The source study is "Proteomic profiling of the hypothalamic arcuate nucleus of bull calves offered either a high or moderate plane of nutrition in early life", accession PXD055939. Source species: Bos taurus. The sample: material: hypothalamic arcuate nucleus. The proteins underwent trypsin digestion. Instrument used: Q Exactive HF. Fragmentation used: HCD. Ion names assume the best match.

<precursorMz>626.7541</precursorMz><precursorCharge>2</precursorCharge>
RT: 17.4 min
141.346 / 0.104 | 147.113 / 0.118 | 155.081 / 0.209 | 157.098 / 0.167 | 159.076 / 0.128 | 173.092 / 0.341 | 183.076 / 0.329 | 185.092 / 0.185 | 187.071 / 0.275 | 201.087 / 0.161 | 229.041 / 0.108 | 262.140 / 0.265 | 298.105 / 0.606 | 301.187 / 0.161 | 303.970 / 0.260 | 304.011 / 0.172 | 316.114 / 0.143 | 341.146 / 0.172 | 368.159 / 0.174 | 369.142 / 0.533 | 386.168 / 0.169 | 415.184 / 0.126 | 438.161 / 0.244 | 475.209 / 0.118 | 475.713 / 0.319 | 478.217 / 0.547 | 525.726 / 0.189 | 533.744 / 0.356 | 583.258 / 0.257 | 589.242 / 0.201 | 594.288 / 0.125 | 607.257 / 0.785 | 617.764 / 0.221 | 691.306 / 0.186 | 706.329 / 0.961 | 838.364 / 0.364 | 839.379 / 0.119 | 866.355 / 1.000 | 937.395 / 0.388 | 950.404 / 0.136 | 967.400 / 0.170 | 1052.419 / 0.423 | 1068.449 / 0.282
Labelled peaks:
m/z 147.113: y1 +K
m/z 262.140: y2 +D
m/z 478.217: y4 +SE
m/z 607.257: y5 +E
m/z 706.329: y6 +V
m/z 866.355: y7 +C(cam)
m/z 937.395: y8 +A
m/z 1052.419: y9 +D
m/z 201.087: b2 +EA
m/z 316.114: b3 +D
m/z 589.242: y5-18
m/z 183.076: b2-18
m/z 298.105: b3-18
m/z 369.142: b4-18
m/z 173.092: a2
m/z 159.076: int AD-28
m/z 187.071: int AD
ID: EADAC(cam)VESEDK (secure, 99%)
Elemental formula: C48H77N13O24S | Monoisotopic mass: 1251.4925 Da | Mass error: +0.9 ppm | Matched intensity: 59% | Backbone bonds with an ion: 8 of 10 | Protein match: Olfactomedin like 1 (OLFML1, F1N583) | Location: 107-117 | Taxon: Bos taurus | Precursor neutral mass: 1251.494 Da | Residues the ladder does not order: E1-A2, S8-E9